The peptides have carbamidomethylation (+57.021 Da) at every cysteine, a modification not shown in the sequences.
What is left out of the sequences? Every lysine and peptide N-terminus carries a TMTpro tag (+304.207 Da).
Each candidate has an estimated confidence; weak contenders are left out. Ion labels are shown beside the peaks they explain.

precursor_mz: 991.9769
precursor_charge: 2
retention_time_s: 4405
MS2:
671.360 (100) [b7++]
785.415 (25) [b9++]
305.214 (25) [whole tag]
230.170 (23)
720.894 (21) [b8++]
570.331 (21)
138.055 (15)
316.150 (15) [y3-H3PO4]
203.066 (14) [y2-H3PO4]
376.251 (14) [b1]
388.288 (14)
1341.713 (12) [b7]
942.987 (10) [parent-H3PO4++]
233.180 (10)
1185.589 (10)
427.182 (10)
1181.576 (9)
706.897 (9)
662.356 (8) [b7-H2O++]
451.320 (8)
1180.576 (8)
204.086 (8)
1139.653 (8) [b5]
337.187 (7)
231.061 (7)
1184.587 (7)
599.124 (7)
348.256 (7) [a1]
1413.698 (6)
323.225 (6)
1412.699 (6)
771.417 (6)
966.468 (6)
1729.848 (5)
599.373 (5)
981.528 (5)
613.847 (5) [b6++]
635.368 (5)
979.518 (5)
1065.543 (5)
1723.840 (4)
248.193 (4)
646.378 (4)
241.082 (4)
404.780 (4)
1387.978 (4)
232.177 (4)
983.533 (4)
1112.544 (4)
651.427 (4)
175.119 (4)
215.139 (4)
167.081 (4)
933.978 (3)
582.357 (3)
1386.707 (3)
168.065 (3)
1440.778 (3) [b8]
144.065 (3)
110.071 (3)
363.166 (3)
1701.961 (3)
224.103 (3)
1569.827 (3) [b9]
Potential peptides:
1. AKSEDSDVELS[Phospho]D - 99%
Modifications: phosphorylation on S11 | Formula: C67[13C]14H134N15[15N]4O35P | Intensity explained: 46% | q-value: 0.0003 | From protein: Zinc finger MYM-type protein 4 (ZMYM4, Q5VZL5) | Order taken from the database: K2-D5, L10-D12

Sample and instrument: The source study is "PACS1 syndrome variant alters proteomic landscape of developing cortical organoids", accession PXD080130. The origin of the sample is Homo sapiens. The sample: material: cortical organoids. The proteins were cleaved with trypsin. Mass spectrometer Orbitrap Fusion Lumos, fragmentation HCD.